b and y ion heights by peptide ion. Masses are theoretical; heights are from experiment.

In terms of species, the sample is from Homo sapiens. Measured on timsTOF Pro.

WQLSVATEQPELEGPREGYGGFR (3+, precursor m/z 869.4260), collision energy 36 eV
315.145 842 b(2)
428.229 999 b(3)
515.261 523 b(4)
614.330 481 b(5)
656.315 415 y(6)
685.367 361 b(6)
782.381 470 y(14)^2
846.410 409 y(15)^2
910.932 223 y(16)^2
911.460 842 b(16)^2
961.456 788 y(17)^2
996.974 668 y(18)^2
1043.516 391 b(9)
1046.508 463 y(19)^2
1090.024 433 y(20)^2
1146.566 602 y(21)^2
1337.660 626 y(12)
1563.755 54 y(14)

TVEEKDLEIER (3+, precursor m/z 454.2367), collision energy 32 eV
304.162 868 y(2)
417.246 784 y(3)
529.274 345 b(9)^2
546.288 672 y(4)
587.304 635 b(5)
659.372 999 y(5)
774.399 504 y(6)
902.494 980 y(7)
1031.537 448 y(8)

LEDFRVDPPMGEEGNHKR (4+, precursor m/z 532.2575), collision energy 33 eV
243.134 710 b(2)
303.214 484 y(2)
370.694 710 y(6)^2
440.273 640 y(3)
463.726 999 y(8)^2
529.246 866 y(9)^2
554.316 414 y(4)
577.772 500 y(10)^2
611.337 476 y(5)
626.299 976 y(11)^2
661.330 726 b(5)
740.380 687 y(6)
869.422 562 y(7)
875.426 281 b(7)
926.444 695 y(8)
972.479 624 b(8)
1057.484 101 y(9)

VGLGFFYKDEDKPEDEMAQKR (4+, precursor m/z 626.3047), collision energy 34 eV
327.203 999 b(4)
431.272 485 y(3)
503.735 663 y(8)^2
552.261 462 y(9)^2
633.350 567 y(5)
762.393 261 y(6)
795.857 641 y(13)^2
859.904 313 y(14)^2
877.420 507 y(7)
941.436 701 y(15)^2
1006.462 515 y(8)
1088.504 470 y(17)^2
1103.515 775 y(9)
1231.610 276 y(10)
1271.594 67 b(11)
1475.679 82 y(12)

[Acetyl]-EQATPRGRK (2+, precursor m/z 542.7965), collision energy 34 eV
300.119 411 b(2)
360.235 443 y(3)
371.156 972 b(3)
714.437 999 y(6)
785.474 325 y(7)

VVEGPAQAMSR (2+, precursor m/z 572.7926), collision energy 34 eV
328.187 653 b(3)
393.191 615 y(3)
464.229 784 y(4)
553.298 799 b(6)
592.287 577 y(5)
663.324 815 y(6)
760.377 799 y(7)
817.398 361 y(8)
946.441 999 y(9)
1045.510 261 y(10)